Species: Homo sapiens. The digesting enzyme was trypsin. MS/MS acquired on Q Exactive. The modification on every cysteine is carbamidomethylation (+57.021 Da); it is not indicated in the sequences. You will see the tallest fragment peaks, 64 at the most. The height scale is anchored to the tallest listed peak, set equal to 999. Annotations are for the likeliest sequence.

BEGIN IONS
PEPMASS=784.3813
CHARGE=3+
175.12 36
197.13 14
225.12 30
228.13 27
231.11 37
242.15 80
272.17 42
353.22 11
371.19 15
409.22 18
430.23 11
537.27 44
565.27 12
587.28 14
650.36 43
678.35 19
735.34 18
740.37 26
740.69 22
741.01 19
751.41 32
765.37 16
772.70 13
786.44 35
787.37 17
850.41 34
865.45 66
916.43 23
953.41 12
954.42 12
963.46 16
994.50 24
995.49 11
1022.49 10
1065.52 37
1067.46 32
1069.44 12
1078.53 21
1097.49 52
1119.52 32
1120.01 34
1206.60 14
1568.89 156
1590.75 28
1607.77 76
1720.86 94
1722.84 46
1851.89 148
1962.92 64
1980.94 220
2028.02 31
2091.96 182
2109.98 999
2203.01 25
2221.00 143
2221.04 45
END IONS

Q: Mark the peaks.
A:
y1	175.12
y3	409.22
y4	537.27
y5	650.36
y6	751.41
y7	865.45
y8	994.50
y9	1065.52
y12++	740.37
y13	1607.77
y14	1720.86
y15	1851.89
y16	1980.94
y17	2109.98
y18++	1119.52
b2	242.15
b3	371.19
y13-NH3	1590.75
y16-H2O	1962.92
y17-H2O	2091.96
y18-NH3	2221.00
b2-NH3	225.12
b12-NH3++	735.34
internal TLQS	430.23

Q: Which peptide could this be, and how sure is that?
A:
1) LQEEMLQREEAENTLQSFR | 0.99